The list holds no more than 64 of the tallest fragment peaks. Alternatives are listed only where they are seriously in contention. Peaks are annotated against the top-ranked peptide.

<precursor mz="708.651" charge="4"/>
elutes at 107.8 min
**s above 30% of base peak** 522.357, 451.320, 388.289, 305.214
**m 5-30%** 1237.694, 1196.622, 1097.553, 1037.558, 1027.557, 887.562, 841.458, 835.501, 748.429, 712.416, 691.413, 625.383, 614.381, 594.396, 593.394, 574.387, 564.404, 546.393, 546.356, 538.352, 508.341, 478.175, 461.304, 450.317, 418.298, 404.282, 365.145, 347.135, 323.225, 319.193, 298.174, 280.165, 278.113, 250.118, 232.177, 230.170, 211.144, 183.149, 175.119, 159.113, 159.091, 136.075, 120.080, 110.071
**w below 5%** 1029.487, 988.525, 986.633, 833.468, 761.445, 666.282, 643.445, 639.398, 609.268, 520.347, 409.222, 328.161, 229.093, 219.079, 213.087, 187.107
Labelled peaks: imm(Y) (136.075) | a2 (250.118) | b2 (278.113) | int. PIS-H2O (280.165) | int. PIS (298.174) | tag ion (305.214) | int. VNN (328.161) | b3-H2O (347.135) | b3 (365.145) | y1 (451.320) | b4-H2O (478.175) | y2 (538.352) | b5 (609.268) | y3 (625.383) | int. LK(tmtpro)P (643.445) | y4 (712.416) | y10^2+ (835.501) | y5 (841.458) | y7 (1027.557) | y9 (1237.694)
Proposed peptides:
1) NYSMIVNNLLK(tmtpro)PISVESSSK(tmtpro): secure, 99%
PTMs: a TMTpro tag on K11 and a TMTpro tag on K20; Elemental formula: C113[13C]14H213N27[15N]4O38S; Calculated monoisotopic mass: 2830.5760 Da; Explained intensity: 43%; Source protein: Calcyclin-binding protein (Cacybp, Q9CXW3); Protein's organism: Mus musculus; Neutral mass: 2830.575 Da; Order taken from the database: N1-Y2, M4-I5, V6-L10, P12-I13, S14-V15

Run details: The sample comes from Mus musculus. Sample conditions: material: chondrocytes; extract: total protein (unenriched); fraction: 06. Enzymatic digestion was performed using trypsin. Spectrometer: Orbitrap Fusion Lumos.